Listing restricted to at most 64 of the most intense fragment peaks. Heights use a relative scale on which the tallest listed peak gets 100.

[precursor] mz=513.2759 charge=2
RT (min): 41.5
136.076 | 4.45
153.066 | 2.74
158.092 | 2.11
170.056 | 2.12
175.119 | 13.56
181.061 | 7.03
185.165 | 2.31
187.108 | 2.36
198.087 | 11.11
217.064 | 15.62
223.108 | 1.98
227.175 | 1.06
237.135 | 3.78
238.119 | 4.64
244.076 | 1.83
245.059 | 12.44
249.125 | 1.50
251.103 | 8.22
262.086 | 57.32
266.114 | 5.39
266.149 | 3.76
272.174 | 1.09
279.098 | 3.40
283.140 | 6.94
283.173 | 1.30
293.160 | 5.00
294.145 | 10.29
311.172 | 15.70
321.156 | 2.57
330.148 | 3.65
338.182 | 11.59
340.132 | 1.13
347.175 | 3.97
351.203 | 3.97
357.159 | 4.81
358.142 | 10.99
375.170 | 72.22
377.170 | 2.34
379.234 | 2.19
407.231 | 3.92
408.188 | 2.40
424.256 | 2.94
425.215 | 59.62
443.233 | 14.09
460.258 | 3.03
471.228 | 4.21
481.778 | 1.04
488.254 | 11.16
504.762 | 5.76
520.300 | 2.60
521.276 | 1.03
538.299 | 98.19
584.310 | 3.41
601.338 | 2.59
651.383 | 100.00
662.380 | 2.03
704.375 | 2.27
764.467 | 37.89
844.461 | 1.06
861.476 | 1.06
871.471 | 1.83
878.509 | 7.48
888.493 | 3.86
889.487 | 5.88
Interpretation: M(+15.99)NLLLSYR (firm, 99%)
Formula: C45H76N12O13S; Monoisotopic mass: 1024.5376 Da; Precursor error: -0.3 ppm; Matched intensity: 81%; Cleavages seen: 7 of 7; Protein match: Mitogen-activated protein kinase kinase kinase 6 (MAP3K6, O95382); Position in protein: 278-285; Taxon: Homo sapiens; Measured neutral mass: 1024.537 Da; Stretches of unproven order: none
Fragment matches: 136.076 = immonium Y | 158.092 = y1-NH3 | 175.119 = y1 | 198.087 = b2-CH4SO | 223.108 = int(SY-CO) | 227.175 = int(LL) | 244.076 = b2-H2O | 245.059 = b2-NH3 | 251.103 = int(SY) | 262.086 = b2 | 311.172 = b3-CH4SO | 321.156 = y2-NH3 | 338.182 = y2 | 347.175 = a3 | 357.159 = b3-H2O | 358.142 = b3-NH3 | 375.170 = b3 | 408.188 = y3-NH3 | 424.256 = b4-CH4SO | 425.215 = y3 | 460.258 = a4 | 471.228 = b4-NH3 | 488.254 = b4 | 504.762 = p-NH3^2 | 521.276 = y4-NH3 | 538.299 = y4 | 584.310 = b5-NH3 | 601.338 = b5 | 651.383 = y5 | 764.467 = y6 | 861.476 = y7-NH3 | 878.509 = y7

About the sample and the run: The material is from Homo sapiens. Note that fragmentation was by HCD.